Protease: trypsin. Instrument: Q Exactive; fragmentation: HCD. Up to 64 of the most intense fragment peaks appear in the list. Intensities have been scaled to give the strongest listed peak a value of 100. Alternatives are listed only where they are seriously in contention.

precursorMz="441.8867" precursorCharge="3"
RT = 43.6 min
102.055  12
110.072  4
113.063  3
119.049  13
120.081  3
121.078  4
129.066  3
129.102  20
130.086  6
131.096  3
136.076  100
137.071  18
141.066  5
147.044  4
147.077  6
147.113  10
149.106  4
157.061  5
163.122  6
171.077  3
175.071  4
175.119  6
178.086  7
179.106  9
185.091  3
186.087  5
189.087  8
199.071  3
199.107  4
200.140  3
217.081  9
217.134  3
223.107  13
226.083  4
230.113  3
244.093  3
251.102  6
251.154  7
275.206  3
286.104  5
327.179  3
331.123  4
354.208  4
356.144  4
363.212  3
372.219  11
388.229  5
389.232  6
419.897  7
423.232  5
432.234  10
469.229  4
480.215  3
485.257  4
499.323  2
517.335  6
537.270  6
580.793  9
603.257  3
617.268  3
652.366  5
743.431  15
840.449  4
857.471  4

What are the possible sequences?
1. YSSENPEELKK, probability 99%

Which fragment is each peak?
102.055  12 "Imm-E"
110.072  4 "?"
113.063  3 "?"
119.049  13 "?"
120.081  3 "?"
121.078  4 "?"
129.066  3 "?"
129.102  20 "y1-H2O"
130.086  6 "y1-NH3"
131.096  3 "?"
136.076  100 "Imm-Y"
137.071  18 "?"
141.066  5 "?"
147.044  4 "?"
147.077  6 "int(SS-CO)"
147.113  10 "y1"
149.106  4 "?"
157.061  5 "int(SS-H2O)"
163.122  6 "?"
171.077  3 "?"
175.071  4 "int(SS)"
175.119  6 "?"
178.086  7 "?"
179.106  9 "?"
185.091  3 "?"
186.087  5 "?"
189.087  8 "int(SE-CO)"
199.071  3 "int(SE-H2O)"
199.107  4 "?"
200.140  3 "?"
217.081  9 "int(SE)"
217.134  3 "?"
223.107  13 "a2"
226.083  4 "int(EN-H2O)"
230.113  3 "?"
244.093  3 "int(EN)"
251.102  6 "b2"
251.154  7 "?"
275.206  3 "y2"
286.104  5 "?"
327.179  3 "?"
331.123  4 "int(SEN)"
354.208  4 "?"
356.144  4 "int(PEE)"
363.212  3 "y6-H2O²⁺"
372.219  11 "y6²⁺"
388.229  5 "?"
389.232  6 "?"
419.897  7 "?"
423.232  5 "?"
432.234  10 "?"
469.229  4 "int(PEEL)"
480.215  3 "?"
485.257  4 "?"
499.323  2 "y4-H2O"
517.335  6 "y4"
537.270  6 "y9²⁺"
580.793  9 "y10²⁺"
603.257  3 "?"
617.268  3 "?"
652.366  5 "?"
743.431  15 "y6"
840.449  4 "y7-NH3"
857.471  4 "y7"

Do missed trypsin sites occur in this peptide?
Cleavage was missed after K10, for a total of 1.

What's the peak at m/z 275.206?
m/z 275.206 is y2: the last 2 residues (KK), charge 1+.

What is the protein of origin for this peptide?
Chalcone isomerase domain-containing protein (LOC112288727, A0A2K1JWA4), residues 147 to 157.